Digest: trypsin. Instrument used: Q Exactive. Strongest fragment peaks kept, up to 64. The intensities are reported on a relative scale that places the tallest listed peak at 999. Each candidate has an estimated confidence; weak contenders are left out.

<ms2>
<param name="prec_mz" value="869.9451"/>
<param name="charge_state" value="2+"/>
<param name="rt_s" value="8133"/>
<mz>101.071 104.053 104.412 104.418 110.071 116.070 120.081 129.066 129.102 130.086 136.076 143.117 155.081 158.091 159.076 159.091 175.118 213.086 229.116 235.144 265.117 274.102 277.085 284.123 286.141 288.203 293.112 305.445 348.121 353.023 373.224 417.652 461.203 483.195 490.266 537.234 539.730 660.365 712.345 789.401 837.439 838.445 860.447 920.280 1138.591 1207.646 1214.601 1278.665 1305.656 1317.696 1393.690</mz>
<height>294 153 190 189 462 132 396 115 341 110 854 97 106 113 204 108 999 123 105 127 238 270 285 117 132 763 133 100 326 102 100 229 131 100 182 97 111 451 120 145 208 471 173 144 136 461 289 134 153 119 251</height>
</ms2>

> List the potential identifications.
* M(ox)EALAPIHAESGIDIR: almost certain

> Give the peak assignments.
104.053 M immonium
110.071 H immonium
158.091 y1-NH3+
175.118 y1+
213.086 b2-CH4SO+
274.102 internal ESG
277.085 b2+
284.123 b3-CH4SO+
286.141 internal GID
288.203 y2+
348.121 b3+
461.203 b4+
660.365 y6+
789.401 y7+
860.447 y8+
1207.646 y11+
1278.665 y12+

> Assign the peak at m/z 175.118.
m/z 175.118 is assigned as y1+, that is, the last residue (R), charge 1+.

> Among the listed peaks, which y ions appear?
y1, y2, y6, y7, y8, y11 and y12.

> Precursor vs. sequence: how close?
Calculated m/z 869.9433 implies an error of +2.1 ppm.